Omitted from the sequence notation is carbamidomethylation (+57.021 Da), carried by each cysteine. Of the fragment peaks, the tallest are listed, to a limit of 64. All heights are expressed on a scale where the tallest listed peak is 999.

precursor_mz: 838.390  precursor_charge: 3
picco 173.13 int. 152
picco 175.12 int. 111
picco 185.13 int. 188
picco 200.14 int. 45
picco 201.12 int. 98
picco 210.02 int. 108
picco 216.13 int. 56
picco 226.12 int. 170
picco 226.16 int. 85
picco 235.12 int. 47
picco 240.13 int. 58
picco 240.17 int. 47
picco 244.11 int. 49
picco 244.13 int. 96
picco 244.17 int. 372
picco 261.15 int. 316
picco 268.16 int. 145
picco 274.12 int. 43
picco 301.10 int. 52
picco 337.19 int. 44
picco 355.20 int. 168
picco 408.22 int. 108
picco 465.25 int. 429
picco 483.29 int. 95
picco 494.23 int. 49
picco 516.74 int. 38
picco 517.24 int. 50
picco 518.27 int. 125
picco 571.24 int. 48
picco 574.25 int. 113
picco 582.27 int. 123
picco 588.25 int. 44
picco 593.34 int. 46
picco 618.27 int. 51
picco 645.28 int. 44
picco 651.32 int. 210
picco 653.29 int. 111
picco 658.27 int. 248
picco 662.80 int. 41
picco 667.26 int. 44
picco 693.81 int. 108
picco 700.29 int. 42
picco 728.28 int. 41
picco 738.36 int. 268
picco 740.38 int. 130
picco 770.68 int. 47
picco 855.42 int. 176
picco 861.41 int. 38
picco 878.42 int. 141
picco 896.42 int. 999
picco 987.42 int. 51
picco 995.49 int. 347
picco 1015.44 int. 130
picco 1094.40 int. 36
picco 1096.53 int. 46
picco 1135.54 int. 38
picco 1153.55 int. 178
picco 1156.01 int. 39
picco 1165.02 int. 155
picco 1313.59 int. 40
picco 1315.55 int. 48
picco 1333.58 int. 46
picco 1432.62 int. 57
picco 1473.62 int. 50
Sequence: ALPGLSKQEDCCGTVGTSWGFNK at M+1 - 90%
PTMs: only the fixed ones
Theoretical neutral mass: 2511.1522 Da
Matched intensity: 56%
Bonds covered: 13 of 22
Protein match: Latent-transforming growth factor beta-binding protein 1 (LTBP1, Q14766)
Species: Homo sapiens
Fragment ions:
m/z 173.13: internal LS-CO
m/z 185.13: b2+
m/z 201.12: internal LS
m/z 216.13: internal SK
m/z 244.11: internal WG
m/z 244.13: y2-NH3+
m/z 261.15: y2+
m/z 268.16: internal LPG
m/z 274.12: internal SW
m/z 355.20: internal PGLS
m/z 408.22: y3+
m/z 465.25: y4+
m/z 483.29: internal PGLSK
m/z 651.32: y5+
m/z 738.36: y6+
m/z 878.42: y8-H2O+
m/z 896.42: y8+
m/z 987.42: y17++
m/z 995.49: y9+
m/z 1096.53: y10+
m/z 1135.54: y11-H2O+
m/z 1153.55: y11+
m/z 1156.01: y21-NH3++
m/z 1313.59: y12+
m/z 1473.62: y13+

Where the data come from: Species sampled: Homo sapiens. The sample: clinical group: rheumatoid arthritis; material: CD19+ B cells; method: LC-MS/MS Q Exactive. Proteolysis: trypsin. Which fragmentation method? HCD.